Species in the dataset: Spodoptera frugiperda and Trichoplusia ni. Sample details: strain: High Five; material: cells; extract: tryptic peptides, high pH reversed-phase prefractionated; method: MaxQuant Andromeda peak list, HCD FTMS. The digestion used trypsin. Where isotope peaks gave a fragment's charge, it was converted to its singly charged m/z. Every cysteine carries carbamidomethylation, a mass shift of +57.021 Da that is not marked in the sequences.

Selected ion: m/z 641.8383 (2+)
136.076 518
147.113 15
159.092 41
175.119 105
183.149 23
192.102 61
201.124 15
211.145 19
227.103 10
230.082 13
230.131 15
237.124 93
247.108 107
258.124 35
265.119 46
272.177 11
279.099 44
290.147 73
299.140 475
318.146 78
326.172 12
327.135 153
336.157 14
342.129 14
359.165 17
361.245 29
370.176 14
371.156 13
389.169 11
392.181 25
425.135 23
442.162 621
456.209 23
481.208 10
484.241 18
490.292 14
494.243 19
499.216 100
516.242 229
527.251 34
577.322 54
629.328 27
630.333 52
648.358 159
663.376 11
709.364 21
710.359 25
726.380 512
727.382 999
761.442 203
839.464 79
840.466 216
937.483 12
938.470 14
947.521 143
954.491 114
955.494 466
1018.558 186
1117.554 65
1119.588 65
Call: YTAWLASETIK, 99%
Mods: none | Molecular formula: C60H91N13O18 | Monoisotopic mass: 1281.6605 Da | Share of listed intensity explained: 26% | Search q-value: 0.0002 | Observed mass: 1281.662 Da
Annotation: [(147.11, "y1 +K"), (361.25, "y3 +TI"), (490.29, "y4 +E"), (577.32, "y5 +S"), (648.36, "y6 +A"), (761.44, "y7 +L"), (947.52, "y8 +W"), (1018.56, "y9 +A"), (265.12, "b2 +YT"), (336.16, "b3 +A"), (247.11, "b2-18"), (318.15, "b3-18"), (237.12, "a2"), (389.17, "int(ASET)"), (136.08, "imm Y"), (159.09, "imm W")]